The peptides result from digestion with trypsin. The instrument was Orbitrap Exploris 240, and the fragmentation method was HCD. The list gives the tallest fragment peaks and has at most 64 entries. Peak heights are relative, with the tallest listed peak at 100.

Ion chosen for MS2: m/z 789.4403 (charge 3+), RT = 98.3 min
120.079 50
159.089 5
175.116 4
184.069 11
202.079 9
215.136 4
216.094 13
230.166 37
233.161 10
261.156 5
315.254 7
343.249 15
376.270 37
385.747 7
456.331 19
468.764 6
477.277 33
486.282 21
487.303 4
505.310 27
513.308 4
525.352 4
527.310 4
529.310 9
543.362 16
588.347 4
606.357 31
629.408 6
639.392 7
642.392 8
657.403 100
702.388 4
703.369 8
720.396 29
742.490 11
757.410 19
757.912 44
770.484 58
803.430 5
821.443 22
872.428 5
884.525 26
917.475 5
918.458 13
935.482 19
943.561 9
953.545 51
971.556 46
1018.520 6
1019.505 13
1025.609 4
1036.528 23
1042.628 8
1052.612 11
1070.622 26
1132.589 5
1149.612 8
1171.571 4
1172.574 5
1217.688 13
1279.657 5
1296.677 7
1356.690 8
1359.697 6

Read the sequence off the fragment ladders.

Precursor neutral mass is 2365.299 Da (m/z 789.4403, charge state 3+).

The y ions, taken from the C-terminus, build up from water plus a proton (19.018):
y1 376.270: +357.252 = K(+229.16)
y2 505.310: +129.040 = E
y3 606.357: +101.047 = T
y4 720.396: +114.039 = N
y5 821.443: +101.047 = T
y6 935.482: +114.039 = N
y7 1036.528: +101.046 = T
y8 1149.612: +113.084 = L/I
y9 1296.677: +147.065 = F
From the end of the y ladder to the whole peptide (MH+): 1069.63 = a gap (residues unknown)

b ladder, read from the N-terminal end, beginning with a proton (1.007):
b1 343.249: +342.242 = L/I with the terminal +229.16
b2 456.331: +113.082 = L/I
b3 543.362: +87.031 = S
b4 657.403: +114.041 = N
b5 770.484: +113.081 = L/I
b6 884.525: +114.041 = N
b7 971.556: +87.031 = S
b8 1070.622: +99.066 = V
b9 1217.688: +147.066 = F

With a calculated mass of 2365.326 Da, (tmt)-LLSNINSVFLTNTNTEK(tmt) is the matched peptide. Telling L from I takes more than these masses.

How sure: almost certain, 99%
Peak assignments: [(657.403, "b4"), (770.484, "b5"), (953.545, "b7-H2O"), (120.079, "Imm-F"), (971.556, "b7"), (376.270, "y1"), (230.166, "cleaved tag"), (606.357, "y3"), (720.396, "y4"), (505.310, "y2"), (884.525, "b6"), (1070.622, "b8"), (1036.528, "y7"), (821.443, "y5"), (456.331, "b2"), (935.482, "y6"), (543.362, "b3"), (343.249, "b1"), (918.458, "y6-NH3"), (1019.505, "y7-NH3"), (216.094, "internal TN"), (1217.688, "b9"), (184.069, "internal SN-H2O"), (1052.612, "b8-H2O"), (742.490, "a5"), (233.161, "internal FL-CO"), (202.079, "internal SN"), (943.561, "a7"), (1042.628, "a8"), (703.369, "y4-NH3"), (1149.612, "y8"), (639.392, "b4-H2O"), (315.254, "a1"), (1296.677, "y9"), (1018.520, "y7-H2O"), (629.408, "a4"), (261.156, "internal FL"), (917.475, "y6-H2O"), (1132.589, "y8-NH3"), (1279.657, "y9-NH3"), (803.430, "y5-H2O"), (487.303, "y2-H2O"), (525.352, "b3-H2O"), (215.136, "internal LT"), (702.388, "y4-H2O"), (588.347, "y3-H2O")]